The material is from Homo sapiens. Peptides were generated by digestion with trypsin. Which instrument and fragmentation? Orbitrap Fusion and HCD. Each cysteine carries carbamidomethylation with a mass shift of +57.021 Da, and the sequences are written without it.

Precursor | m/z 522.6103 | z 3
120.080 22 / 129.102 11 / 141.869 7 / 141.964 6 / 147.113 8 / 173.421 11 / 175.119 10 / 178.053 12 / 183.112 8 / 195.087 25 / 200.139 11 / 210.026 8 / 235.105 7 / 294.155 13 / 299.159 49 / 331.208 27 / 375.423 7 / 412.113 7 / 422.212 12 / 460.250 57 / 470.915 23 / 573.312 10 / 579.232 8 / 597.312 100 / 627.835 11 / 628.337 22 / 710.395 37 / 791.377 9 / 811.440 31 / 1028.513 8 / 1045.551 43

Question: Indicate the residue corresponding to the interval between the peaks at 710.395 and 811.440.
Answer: Subtraction gives 101.045, which matches the residue mass of threonine (T) (101.048).

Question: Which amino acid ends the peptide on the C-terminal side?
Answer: Residue: arginine (R).

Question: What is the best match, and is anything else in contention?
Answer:
1. VGHQVSFTLHEGVR | almost certain

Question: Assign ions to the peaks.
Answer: 120.080 -> imm. F, 129.102 -> a2, 175.119 -> y1, 195.087 -> int. GH, 235.105 -> int. SF, 294.155 -> b3, 299.159 -> y5^2, 331.208 -> y3, 422.212 -> b4, 460.250 -> y4, 597.312 -> y5, 627.835 -> y11-H2O^2, 710.395 -> y6, 811.440 -> y7, 1028.513 -> y9-NH3, 1045.551 -> y9

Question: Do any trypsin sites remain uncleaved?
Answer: No missed sites.

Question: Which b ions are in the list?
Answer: b3 and b4.

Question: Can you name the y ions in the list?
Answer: y1, y3, y4, y5, y6, y7 and y9.